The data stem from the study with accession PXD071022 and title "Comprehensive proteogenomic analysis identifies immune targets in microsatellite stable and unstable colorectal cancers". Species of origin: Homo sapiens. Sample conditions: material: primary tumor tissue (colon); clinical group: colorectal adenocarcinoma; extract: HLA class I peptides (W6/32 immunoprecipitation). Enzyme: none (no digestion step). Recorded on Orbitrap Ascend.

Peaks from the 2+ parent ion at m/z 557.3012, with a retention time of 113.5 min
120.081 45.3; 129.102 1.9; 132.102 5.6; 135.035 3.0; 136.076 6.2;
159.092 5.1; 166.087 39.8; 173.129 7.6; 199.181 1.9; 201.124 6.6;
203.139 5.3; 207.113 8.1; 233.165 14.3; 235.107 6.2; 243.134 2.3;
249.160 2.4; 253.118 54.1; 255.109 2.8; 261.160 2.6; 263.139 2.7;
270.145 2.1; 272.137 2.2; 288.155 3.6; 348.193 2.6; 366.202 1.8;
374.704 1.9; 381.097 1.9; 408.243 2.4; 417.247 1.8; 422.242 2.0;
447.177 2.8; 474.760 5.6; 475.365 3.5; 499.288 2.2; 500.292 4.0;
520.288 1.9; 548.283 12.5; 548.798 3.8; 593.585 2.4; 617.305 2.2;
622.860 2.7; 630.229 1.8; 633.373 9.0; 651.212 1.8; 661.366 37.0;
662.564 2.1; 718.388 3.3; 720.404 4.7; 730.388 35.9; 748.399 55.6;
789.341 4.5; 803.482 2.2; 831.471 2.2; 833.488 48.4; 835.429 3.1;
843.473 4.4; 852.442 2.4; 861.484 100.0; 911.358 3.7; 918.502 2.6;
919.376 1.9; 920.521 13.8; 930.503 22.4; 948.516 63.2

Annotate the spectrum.
y1 +F: 166.087
y2 +S: 253.118
y3 +L: 366.202
b2 +DR: 272.137
b4 +YL: 548.283
b5 +L: 661.366
b6 +S: 748.399
b6(2+): 374.704
b7 +L: 861.484
b8 +S: 948.516
b8(2+): 474.760
y2-H2O: 235.107
y3-H2O: 348.193
b2-NH3: 255.109
b6-H2O: 730.388
b7-H2O: 843.473
b7-H2O(2+): 422.242
b8-H2O: 930.503
a4: 520.288
a5: 633.373
a6: 720.404
a7: 833.488
a8: 920.521
internal LS-CO: 173.129
internal LS: 201.124
internal SLS-H2O: 270.145
internal SLS: 288.155
imm F: 120.081
imm Y: 136.076

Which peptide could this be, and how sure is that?
DRYLLSLSF 0.99